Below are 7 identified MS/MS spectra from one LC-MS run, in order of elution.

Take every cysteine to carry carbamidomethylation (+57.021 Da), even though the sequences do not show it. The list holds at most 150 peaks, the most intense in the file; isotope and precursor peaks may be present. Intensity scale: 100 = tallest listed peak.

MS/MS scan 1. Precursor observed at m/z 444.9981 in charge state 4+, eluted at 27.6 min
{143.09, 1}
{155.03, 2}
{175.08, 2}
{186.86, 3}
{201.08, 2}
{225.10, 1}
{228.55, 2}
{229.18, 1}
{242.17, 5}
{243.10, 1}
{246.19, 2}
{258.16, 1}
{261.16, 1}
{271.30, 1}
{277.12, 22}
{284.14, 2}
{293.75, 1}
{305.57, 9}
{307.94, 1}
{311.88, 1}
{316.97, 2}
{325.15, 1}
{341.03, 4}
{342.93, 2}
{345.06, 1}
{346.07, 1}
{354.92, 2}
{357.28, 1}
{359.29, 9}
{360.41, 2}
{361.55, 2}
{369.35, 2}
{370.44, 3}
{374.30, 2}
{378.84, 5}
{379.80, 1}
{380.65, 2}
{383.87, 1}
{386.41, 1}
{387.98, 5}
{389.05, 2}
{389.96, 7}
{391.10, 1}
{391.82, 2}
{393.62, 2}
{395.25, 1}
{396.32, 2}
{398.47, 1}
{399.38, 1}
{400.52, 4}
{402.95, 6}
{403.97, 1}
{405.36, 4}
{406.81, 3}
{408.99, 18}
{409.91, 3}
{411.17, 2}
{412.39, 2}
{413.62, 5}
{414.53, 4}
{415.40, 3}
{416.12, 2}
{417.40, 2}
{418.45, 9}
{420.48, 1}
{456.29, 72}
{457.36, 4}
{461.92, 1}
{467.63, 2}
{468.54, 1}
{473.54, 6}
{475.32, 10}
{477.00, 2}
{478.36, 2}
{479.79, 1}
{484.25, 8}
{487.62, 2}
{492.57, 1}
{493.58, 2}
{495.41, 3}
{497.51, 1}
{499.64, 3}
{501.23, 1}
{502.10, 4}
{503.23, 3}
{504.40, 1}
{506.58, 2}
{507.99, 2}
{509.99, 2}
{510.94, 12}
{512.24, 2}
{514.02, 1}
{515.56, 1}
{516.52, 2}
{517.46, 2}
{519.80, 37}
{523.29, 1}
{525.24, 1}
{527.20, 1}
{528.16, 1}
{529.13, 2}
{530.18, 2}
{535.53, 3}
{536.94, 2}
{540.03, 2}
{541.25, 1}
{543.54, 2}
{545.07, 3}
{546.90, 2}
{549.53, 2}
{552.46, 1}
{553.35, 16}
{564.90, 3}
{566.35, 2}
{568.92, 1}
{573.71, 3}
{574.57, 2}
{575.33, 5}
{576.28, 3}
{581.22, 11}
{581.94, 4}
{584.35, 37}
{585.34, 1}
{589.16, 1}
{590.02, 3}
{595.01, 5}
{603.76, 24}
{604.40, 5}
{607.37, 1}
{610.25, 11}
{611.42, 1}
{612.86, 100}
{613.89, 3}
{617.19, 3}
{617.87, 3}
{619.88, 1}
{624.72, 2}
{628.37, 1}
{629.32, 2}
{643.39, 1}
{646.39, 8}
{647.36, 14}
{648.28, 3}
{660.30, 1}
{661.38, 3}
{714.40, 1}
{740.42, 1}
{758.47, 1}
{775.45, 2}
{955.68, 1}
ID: LRGPAKGEASAEGPPLAR
Reliability: 0.99
Mods: none | Chemical formula: C76H129N25O24 | Theoretical neutral mass: 1775.9642 Da | Mass error: -0.5 ppm | Backbone bonds with an ion: 6 of 17 | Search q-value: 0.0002 | Source protein: Caskin-1 (Caskin1, Q6P9K8)
Interpreted peaks: 242.17 a2+, 277.12 y5++, 305.57 y6++, 359.29 y3+, 360.41 y3+ M+1, 408.99 b13+++, 456.29 y4+, 457.36 y4+ M+1, 475.32 b10-H2O++, 495.41 b5+, 510.94 b11-H2O++, 519.80 b11++, 553.35 y5+, 584.35 b12++, 603.76 b13-H2O++, 610.25 y6+, 611.42 y6+ M+1, 612.86 b13++, 661.38 b14++

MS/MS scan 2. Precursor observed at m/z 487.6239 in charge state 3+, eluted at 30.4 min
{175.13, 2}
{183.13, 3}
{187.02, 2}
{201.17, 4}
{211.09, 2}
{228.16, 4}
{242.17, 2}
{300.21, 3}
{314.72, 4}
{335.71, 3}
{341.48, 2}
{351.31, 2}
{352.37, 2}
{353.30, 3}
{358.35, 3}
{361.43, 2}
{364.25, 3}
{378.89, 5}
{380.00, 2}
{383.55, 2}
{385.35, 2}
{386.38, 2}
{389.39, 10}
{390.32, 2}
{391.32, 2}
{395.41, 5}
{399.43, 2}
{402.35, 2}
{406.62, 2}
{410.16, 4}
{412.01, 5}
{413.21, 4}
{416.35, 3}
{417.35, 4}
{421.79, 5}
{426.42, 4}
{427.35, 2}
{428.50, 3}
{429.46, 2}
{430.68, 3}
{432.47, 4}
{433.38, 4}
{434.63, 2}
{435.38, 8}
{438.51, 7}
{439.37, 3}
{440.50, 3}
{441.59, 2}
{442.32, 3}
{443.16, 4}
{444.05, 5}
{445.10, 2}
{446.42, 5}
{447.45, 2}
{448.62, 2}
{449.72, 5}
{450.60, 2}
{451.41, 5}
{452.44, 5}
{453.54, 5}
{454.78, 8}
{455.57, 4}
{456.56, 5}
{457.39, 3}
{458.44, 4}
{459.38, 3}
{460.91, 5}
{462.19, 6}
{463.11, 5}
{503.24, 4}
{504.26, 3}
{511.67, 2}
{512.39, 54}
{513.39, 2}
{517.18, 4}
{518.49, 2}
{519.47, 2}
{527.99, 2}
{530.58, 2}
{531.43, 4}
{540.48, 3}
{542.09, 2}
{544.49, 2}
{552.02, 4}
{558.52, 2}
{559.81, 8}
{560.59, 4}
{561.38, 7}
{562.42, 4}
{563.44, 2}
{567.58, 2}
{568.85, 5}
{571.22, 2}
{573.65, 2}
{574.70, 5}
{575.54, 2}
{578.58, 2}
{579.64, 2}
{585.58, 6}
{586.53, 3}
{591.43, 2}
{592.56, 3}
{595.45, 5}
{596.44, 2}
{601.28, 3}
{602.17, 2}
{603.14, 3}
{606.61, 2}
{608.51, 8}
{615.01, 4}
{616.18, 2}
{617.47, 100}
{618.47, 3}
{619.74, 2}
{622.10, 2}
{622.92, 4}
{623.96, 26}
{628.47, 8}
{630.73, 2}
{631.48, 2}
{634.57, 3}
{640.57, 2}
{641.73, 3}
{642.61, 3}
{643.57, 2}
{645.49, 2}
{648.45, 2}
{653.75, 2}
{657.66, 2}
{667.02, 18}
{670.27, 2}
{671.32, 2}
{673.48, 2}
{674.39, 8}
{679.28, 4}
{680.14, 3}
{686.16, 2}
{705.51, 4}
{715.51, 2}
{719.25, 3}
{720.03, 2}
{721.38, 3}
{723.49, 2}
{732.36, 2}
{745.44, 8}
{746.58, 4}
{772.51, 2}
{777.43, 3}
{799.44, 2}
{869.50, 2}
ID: KVPLPGPGSPEVKR
Reliability: 0.99
Mods: none | Chemical formula: C66H113N19O18 | Theoretical neutral mass: 1459.8511 Da | Mass error: -0.8 ppm | Backbone bonds with an ion: 7 of 13 | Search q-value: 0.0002
Interpreted peaks: 175.13 y1+, 228.16 b2+, 402.35 y3+, 435.38 y8++, 454.78 y9-H2O++, 512.39 y10++, 608.51 y12-H2O++, 617.47 y12++, 628.47 y5+, 667.02 y13++, 869.50 y8+

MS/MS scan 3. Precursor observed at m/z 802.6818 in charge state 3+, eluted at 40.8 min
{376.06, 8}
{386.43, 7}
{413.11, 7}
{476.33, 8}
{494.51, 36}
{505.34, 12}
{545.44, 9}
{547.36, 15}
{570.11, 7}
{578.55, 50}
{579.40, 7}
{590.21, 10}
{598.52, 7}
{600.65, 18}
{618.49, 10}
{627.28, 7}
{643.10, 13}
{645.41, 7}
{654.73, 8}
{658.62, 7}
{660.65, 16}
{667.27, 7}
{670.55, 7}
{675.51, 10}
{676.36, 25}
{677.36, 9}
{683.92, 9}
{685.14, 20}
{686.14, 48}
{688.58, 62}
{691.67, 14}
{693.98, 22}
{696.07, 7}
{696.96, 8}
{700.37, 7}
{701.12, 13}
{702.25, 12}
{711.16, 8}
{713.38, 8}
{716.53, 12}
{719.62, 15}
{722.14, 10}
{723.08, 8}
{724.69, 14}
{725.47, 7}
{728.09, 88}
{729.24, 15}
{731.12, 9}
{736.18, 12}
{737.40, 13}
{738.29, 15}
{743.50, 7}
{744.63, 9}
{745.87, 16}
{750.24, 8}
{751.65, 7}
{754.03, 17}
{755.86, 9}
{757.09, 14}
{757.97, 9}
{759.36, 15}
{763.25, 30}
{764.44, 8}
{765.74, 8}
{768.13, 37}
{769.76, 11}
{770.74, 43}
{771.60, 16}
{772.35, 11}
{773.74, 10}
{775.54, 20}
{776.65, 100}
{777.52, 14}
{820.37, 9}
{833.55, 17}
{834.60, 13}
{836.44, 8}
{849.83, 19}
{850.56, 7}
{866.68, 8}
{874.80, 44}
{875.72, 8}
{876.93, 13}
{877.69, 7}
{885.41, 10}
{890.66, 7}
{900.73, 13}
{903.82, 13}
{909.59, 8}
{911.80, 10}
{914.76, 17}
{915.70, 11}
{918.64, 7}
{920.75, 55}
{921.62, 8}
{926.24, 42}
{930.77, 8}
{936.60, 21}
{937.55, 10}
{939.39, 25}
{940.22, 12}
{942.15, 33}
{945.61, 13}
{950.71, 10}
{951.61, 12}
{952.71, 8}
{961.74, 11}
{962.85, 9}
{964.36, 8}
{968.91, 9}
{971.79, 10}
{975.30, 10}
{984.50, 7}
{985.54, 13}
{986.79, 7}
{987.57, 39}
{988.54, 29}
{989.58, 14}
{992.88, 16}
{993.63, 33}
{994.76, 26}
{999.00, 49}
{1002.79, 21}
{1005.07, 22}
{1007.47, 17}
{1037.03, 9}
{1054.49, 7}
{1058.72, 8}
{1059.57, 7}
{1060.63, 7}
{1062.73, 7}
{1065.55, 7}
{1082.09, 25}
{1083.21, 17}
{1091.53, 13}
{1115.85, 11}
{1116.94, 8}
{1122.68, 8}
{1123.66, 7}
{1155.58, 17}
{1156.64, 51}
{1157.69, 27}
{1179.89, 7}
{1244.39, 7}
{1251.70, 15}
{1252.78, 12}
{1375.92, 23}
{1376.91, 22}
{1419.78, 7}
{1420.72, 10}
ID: SSSAM[+15.9949]ASANLADEPAPDVEAEDGR
Reliability: 0.90
Mods: oxidation on M5 | Chemical formula: C95H152N28O43S | Theoretical neutral mass: 2405.0289 Da | Mass error: -2.2 ppm | Backbone bonds with an ion: 8 of 23 | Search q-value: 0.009 | Source protein: Caskin-1 (Caskin1, Q6P9K8)
Interpreted peaks: 476.33 y4+, 494.51 y9++, 547.36 y5+, 578.55 y11++, 643.10 y12++, 676.36 y6+, 677.36 y6+ M+1, 700.37 y13++, 775.54 y7+, 987.57 y9+, 988.54 y9+ M+1, 1007.47 b11+, 1155.58 y11+, 1419.78 b15+

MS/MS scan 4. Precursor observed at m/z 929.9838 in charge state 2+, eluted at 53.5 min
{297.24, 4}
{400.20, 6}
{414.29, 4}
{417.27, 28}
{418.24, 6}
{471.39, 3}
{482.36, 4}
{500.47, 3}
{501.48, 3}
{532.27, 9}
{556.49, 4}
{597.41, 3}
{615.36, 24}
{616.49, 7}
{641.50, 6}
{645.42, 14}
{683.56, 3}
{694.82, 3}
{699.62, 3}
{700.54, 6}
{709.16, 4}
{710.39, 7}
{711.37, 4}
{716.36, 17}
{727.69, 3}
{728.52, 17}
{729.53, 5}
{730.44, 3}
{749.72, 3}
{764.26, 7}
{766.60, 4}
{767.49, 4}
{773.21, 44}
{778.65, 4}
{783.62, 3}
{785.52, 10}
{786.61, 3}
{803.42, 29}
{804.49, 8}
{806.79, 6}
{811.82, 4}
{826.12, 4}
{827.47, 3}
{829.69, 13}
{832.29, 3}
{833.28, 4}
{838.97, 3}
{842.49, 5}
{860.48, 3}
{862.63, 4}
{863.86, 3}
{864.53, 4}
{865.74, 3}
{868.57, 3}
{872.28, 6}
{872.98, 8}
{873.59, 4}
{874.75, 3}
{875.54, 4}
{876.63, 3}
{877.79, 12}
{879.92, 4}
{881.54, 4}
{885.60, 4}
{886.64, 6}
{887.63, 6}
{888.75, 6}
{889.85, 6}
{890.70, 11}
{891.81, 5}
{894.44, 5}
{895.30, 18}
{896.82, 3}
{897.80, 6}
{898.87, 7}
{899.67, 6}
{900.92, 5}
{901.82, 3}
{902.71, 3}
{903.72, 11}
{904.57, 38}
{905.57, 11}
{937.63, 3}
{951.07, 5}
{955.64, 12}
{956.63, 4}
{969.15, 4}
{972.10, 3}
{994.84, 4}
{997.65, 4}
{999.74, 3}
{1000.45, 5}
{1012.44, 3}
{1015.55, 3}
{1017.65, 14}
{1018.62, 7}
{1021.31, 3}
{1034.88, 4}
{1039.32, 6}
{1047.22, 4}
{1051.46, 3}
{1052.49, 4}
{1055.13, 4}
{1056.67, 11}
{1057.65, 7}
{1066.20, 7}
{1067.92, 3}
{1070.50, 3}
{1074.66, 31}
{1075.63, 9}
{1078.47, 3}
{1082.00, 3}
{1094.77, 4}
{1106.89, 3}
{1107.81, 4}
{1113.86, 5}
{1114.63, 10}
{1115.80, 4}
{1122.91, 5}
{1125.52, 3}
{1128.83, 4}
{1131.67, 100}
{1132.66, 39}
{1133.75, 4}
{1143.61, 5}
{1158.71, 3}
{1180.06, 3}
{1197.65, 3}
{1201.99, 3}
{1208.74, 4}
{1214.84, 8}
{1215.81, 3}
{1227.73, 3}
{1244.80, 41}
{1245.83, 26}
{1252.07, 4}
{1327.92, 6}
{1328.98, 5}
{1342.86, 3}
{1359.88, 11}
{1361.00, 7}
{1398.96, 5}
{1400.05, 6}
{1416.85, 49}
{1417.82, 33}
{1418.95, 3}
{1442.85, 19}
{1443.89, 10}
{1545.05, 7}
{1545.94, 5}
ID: GGSLKGDIGGLTSALDNQR
Reliability: 0.99
Mods: none | Chemical formula: C76H131N25O29 | Theoretical neutral mass: 1857.9545 Da | Mass error: -0.8 ppm | Backbone bonds with an ion: 14 of 18 | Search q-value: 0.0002 | Source protein: Voltage-dependent R-type calcium channel subunit alpha-1E (Cacna1e, Q61290)
Interpreted peaks: 297.24 b4-H2O+, 417.27 y3+, 418.24 y3+ M+1, 482.36 b6-H2O+, 532.27 y4+, 597.41 b7-H2O+, 615.36 b7+, 616.49 b7+ M+1, 645.42 y5+, 700.54 a8+, 710.39 b8-H2O+, 716.36 y6+, 728.52 b8+, 729.53 b8+ M+1, 773.21 y15++, 785.52 b9+, 786.61 b9+ M+1, 803.42 y7+, 804.49 y7+ M+1, 829.69 y16++, 842.49 b10+, 904.57 y8+, 905.57 y8+ M+1, 937.63 b11-H2O+, 955.64 b11+, 956.63 b11+ M+1, 1017.65 y9+, 1018.62 y9+ M+1, 1056.67 b12+, 1074.66 y10+, 1075.63 y10+ M+1, 1114.63 y11-NH3+, 1115.80 y11-NH3+ M+1, 1131.67 y11+, 1132.66 y11+ M+1, 1143.61 b13+, 1227.73 y12-NH3+, 1244.80 y12+, 1245.83 y12+ M+1, 1327.92 b15+, 1328.98 b15+ M+1, 1359.88 y13+, 1361.00 y13+ M+1, 1416.85 y14+, 1417.82 y14+ M+1, 1442.85 b16+, 1443.89 b16+ M+1

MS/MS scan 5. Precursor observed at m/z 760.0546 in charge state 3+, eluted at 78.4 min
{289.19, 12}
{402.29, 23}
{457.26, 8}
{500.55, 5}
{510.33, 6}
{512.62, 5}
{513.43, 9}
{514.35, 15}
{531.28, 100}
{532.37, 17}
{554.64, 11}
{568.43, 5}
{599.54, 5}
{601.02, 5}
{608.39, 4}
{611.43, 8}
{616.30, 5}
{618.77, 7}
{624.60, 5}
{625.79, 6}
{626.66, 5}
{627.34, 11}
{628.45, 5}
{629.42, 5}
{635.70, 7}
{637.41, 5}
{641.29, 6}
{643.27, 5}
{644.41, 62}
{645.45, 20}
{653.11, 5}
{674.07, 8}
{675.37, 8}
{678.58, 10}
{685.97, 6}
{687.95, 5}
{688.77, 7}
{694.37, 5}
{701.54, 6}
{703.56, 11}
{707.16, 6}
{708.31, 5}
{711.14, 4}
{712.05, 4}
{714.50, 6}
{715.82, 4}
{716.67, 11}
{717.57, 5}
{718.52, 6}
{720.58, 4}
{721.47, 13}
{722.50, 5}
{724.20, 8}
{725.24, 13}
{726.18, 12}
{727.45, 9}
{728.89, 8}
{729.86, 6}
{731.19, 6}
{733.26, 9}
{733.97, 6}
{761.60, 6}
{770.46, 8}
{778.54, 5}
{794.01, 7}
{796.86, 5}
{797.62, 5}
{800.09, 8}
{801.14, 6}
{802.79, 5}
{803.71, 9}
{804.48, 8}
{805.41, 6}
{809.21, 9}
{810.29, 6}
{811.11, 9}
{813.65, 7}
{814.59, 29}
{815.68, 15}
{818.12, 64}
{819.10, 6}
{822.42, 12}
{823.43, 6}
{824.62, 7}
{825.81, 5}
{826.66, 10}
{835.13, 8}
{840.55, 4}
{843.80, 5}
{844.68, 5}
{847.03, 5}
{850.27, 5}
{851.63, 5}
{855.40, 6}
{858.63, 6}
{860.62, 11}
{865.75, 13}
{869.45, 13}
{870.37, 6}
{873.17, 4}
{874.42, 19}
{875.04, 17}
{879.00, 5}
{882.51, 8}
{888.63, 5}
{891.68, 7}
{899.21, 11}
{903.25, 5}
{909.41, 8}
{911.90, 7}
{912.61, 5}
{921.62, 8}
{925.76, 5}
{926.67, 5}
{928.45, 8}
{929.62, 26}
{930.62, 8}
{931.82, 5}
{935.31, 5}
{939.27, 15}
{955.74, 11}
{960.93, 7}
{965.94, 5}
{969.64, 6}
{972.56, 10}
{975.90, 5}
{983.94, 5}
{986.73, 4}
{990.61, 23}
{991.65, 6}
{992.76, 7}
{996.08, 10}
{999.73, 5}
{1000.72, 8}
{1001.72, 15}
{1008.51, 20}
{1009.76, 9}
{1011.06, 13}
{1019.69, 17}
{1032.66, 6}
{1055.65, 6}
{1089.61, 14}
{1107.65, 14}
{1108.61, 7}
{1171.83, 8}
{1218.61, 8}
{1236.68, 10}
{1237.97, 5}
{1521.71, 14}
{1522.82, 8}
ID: FESEDLTSVVELDGLLEINR
Reliability: 0.99
Mods: none | Chemical formula: C99H160N24O37 | Theoretical neutral mass: 2277.1376 Da | Mass error: +1.9 ppm | Backbone bonds with an ion: 15 of 19 | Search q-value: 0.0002
Interpreted peaks: 289.19 y2+, 402.29 y3+, 513.43 y4-H2O+, 514.35 y4-NH3+, 531.28 y4+, 532.37 y4+ M+1, 554.64 b10++, 608.39 b5+, 644.41 y5+, 645.45 y5+ M+1, 721.47 b6+, 722.50 b6+ M+1, 733.26 b13++, 809.21 b15-H2O++, 814.59 y7+, 815.68 y7+ M+1, 818.12 b15++, 822.42 b7+, 823.43 b7+ M+1, 865.75 b16-H2O++, 874.42 b16++, 909.41 b8+, 929.62 y8+, 930.62 y8+ M+1, 939.27 b17++, 1001.72 y18++, 1008.51 b9+, 1107.65 b10+, 1108.61 b10+ M+1, 1218.61 b11-H2O+, 1236.68 b11+, 1521.71 b14+, 1522.82 b14+ M+1

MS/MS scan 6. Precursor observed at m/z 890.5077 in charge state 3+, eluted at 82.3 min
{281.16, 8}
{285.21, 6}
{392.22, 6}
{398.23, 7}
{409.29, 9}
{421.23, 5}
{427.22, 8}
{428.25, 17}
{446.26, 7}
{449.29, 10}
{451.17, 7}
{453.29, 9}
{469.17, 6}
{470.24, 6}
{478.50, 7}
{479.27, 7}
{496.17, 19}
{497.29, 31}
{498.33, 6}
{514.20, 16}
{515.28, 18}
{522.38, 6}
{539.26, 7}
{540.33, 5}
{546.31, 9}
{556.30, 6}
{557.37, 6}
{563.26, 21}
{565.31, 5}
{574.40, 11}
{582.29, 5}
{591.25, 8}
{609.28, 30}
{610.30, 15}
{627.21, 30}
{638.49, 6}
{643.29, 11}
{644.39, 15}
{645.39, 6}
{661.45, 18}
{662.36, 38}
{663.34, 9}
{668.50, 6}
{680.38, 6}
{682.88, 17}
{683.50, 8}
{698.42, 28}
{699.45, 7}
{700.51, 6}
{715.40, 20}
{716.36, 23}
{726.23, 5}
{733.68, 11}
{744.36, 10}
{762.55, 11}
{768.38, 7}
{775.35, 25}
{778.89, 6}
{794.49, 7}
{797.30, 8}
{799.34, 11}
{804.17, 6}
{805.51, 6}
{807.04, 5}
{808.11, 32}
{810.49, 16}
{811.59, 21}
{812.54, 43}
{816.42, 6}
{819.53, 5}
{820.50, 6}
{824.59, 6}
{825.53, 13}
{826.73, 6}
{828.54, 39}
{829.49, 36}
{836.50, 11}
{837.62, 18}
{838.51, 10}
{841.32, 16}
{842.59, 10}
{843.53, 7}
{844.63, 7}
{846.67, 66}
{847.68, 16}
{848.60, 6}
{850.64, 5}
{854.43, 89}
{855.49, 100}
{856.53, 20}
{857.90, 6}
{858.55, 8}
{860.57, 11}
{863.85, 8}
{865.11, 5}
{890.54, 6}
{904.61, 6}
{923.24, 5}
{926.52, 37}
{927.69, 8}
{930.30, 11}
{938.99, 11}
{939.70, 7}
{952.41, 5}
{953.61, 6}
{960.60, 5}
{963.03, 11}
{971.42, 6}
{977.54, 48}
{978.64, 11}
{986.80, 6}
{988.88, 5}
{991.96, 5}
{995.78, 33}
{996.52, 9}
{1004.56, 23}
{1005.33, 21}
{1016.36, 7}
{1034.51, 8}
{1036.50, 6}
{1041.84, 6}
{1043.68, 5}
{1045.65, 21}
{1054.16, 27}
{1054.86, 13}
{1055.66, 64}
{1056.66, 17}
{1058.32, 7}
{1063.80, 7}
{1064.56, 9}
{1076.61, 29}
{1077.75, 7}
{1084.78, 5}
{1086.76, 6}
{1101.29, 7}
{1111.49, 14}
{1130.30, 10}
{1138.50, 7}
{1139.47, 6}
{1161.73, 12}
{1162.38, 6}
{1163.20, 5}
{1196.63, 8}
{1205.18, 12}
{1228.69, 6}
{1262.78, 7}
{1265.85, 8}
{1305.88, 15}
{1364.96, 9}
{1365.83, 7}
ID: TLTVERLLEPLVTQVTTLVNTSNK
Reliability: 0.99
Mods: none | Chemical formula: C117H205N31O39 | Theoretical neutral mass: 2668.5011 Da | Mass error: +0.1 ppm | Backbone bonds with an ion: 13 of 23 | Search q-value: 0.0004
Interpreted peaks: 449.29 y4+, 546.31 y5-NH3+, 563.26 y5+, 644.39 y6-H2O+ or y12-H2O++, 662.36 y6+, 663.34 y6+ M+1, 682.88 b12++, 733.68 b13++, 775.35 y7+, 808.11 y15++, 926.52 b8+, 927.69 b8+ M+1, 977.54 y9+, 978.64 y9+ M+1, 995.78 b18-H2O++, 1004.56 b18++, 1054.16 b19++, 1055.66 b9+, 1056.66 b9+ M+1, 1076.61 y10+, 1077.75 y10+ M+1, 1111.49 b20++, 1161.73 b21++, 1205.18 b22++, 1265.85 b11+, 1364.96 b12+, 1365.83 b12+ M+1

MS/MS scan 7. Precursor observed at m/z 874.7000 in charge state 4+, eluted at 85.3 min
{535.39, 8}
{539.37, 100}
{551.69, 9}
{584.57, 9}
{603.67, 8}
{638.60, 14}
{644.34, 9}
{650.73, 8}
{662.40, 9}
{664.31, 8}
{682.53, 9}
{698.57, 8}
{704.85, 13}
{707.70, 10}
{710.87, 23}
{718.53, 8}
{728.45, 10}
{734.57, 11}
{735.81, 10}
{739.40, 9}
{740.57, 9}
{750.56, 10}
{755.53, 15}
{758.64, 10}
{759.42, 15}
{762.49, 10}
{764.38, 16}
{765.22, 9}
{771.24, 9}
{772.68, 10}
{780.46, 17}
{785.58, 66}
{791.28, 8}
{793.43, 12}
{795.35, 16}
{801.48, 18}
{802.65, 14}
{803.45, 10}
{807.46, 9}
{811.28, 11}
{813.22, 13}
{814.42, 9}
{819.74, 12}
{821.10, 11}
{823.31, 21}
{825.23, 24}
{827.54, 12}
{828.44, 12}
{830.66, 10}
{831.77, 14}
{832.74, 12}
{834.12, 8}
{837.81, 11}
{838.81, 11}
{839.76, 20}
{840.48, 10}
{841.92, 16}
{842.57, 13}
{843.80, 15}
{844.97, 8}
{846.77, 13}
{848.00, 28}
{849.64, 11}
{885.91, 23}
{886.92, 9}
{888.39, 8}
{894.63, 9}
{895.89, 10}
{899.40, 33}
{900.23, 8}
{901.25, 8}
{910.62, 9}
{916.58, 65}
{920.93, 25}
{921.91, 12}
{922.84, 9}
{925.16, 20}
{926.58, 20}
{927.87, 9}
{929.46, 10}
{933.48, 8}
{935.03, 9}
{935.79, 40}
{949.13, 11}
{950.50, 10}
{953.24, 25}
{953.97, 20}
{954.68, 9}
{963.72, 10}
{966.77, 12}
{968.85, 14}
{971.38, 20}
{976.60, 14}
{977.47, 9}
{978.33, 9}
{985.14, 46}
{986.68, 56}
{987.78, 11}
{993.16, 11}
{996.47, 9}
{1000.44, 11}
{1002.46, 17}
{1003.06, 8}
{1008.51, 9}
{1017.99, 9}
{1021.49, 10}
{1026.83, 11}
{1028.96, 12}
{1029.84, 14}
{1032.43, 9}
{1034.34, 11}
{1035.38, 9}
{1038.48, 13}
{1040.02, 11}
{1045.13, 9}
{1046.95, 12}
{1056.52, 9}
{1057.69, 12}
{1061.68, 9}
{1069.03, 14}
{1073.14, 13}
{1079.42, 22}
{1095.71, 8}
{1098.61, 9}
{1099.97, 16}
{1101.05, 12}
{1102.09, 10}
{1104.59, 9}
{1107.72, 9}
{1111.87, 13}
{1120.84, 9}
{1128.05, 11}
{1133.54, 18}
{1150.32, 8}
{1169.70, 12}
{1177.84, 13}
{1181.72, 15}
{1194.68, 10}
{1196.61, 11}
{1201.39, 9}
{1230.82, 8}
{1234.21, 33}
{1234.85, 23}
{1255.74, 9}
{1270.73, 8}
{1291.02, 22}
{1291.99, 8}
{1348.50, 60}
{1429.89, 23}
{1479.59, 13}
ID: IFDDAYKSQLSCVVVDDIERLLDYVPIGPR
Reliability: 0.99
Mods: only the fixed ones | Chemical formula: C157H247N39O49S | Theoretical neutral mass: 3494.7756 Da | Mass error: -1.3 ppm | Backbone bonds with an ion: 10 of 29 | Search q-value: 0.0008
Interpreted peaks: 539.37 y5+, 785.58 b20+++, 801.48 y7+, 899.40 b23+++, 916.58 y8+, 920.93 b16++, 935.79 y16++, 985.14 y17++, 986.68 b25+++, 1177.84 b20++, 1181.72 b10+, 1234.21 b21++, 1348.50 b23++, 1429.89 b24++

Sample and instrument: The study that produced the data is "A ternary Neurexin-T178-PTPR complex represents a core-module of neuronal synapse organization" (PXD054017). The study covers Mus musculus and Rattus norvegicus. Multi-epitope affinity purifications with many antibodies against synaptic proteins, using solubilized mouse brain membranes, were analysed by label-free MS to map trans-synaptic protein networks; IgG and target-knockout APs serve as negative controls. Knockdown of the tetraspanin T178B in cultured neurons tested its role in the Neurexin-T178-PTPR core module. Sample details: material: brain membrane fraction; treatment: affinity purification with anti-RTN4R; method: Orbitrap Elite, CID top10. Proteolytic enzyme: trypsin. Fragment masses are of low resolution, good to about 0.5 m/z.